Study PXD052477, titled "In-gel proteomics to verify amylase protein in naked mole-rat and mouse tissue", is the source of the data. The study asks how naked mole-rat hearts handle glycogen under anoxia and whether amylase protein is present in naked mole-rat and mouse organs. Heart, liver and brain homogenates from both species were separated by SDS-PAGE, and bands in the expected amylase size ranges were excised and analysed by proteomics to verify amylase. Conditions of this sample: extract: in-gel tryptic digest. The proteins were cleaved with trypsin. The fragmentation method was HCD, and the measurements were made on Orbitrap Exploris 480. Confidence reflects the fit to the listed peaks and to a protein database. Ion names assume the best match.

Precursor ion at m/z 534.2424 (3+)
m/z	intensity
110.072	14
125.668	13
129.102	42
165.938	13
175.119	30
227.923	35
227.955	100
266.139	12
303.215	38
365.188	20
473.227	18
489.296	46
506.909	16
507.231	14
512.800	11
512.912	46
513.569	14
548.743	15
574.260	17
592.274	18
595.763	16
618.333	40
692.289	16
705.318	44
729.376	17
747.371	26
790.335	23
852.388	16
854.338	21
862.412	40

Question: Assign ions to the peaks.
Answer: y3 at 489.296; prec-64(3+) at 512.912; y6 at 862.412; y4 at 618.333; y2 at 303.215; y1 at 175.119; y5 at 747.371; b8 at 854.338; y5-18(2+) at 365.188; b6 at 592.274; b6-18 at 574.260; y5-18 at 729.376; y11-18(2+) at 692.289; y8(2+) at 548.743

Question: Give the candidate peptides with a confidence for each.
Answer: KAM[Oxidation]SASM[Oxidation]DEEWKR
Est. probability: 0.99

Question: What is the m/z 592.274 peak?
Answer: What appears at m/z 592.274 is b6, namely the first 6 residues (KAMSAS), charge 1+.

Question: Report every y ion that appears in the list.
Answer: y1, y2, y3, y4, y5, y6 and y8.

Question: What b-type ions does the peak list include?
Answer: b6 and b8.

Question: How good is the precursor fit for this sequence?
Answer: Using the theoretical m/z of 534.2413, one obtains an error of +2.0 ppm.